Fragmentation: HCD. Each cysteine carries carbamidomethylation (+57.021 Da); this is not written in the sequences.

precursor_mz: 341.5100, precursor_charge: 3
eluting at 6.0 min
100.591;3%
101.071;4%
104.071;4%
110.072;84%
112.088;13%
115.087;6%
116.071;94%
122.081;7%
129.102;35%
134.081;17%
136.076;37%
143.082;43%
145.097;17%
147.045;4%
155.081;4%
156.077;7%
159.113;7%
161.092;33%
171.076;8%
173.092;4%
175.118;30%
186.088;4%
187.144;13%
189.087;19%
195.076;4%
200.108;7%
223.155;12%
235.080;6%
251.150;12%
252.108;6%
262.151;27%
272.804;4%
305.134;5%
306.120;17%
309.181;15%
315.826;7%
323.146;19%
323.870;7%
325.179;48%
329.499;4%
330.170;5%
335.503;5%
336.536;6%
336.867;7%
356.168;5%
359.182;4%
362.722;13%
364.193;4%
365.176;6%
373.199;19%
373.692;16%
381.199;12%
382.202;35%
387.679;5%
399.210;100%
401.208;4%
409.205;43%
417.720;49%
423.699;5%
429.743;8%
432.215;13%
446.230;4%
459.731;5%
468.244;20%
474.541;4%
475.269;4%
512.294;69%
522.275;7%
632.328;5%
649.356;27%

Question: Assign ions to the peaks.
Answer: 175.118 [y1+], 262.151 [y2+], 399.210 [y3+], 200.108 [y3++], 512.294 [y4+], 649.356 [y5+], 325.179 [y5++], 382.202 [y6++], 417.720 [y7++], 468.244 [y8++], 189.087 [b2+], 381.199 [y3-H2O+], 632.328 [y5-NH3+], 373.199 [y6-H2O++], 409.205 [y7-NH3++], 459.731 [y8-NH3++], 171.076 [b2-H2O+], 161.092 [a2+], 335.503 [precursor-H2O+++], 145.097 [int. TA-CO], 155.081 [int. TA-H2O], 173.092 [int. TA], 186.088 [int. AN], 223.155 [int. HI-CO], 251.150 [int. HI], 252.108 [int. NH], 323.146 [int. ANH], 110.072 [Imm-H], 112.088 [Imm-R-NH3]

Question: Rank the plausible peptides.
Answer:
#1 STANHIHSR, 99%

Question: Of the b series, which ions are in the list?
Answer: b2.

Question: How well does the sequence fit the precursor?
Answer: Taking 341.5091 as the calculated m/z, the error equals +2.8 ppm.

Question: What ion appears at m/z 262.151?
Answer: The ion y2+ gives the peak at m/z 262.151; it corresponds to the last 2 residues (SR), charge 1+.